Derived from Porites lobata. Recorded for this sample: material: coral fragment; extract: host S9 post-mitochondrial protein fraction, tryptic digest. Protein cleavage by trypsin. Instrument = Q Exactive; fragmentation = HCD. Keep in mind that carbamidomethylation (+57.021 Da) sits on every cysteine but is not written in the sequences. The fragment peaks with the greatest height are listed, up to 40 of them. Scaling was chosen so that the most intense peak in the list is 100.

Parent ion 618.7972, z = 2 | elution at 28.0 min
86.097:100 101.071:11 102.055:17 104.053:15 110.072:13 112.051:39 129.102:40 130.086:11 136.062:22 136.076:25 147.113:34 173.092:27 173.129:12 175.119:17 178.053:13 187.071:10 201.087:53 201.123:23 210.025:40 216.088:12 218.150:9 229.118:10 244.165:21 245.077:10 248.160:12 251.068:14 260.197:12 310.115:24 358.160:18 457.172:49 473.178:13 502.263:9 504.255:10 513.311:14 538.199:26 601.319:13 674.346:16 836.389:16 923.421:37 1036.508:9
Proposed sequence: AEISGNYSGGGPK - 0.99
Modified residues: none | Molecular formula: C52H81N15O20 | Share of listed intensity explained: 46% | Cleavages seen: 6 of 12 | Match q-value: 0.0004 | Protein: CS domain-containing protein (PLOB_00023464, A0ABN8NPW1) | Order not fixed by the main ion series: A1-E2, G5-Y7, S8-G11
Fragment matches: L/I immonium (86.10); E immonium (102.06); y1-H2O (129.10); y1-NH3 (130.09); Y immonium (136.08); y1 (147.11); a2 (173.09); b2 (201.09); y2 (244.17); y6 (502.26); y9 (836.39); y10 (923.42); y11 (1036.51)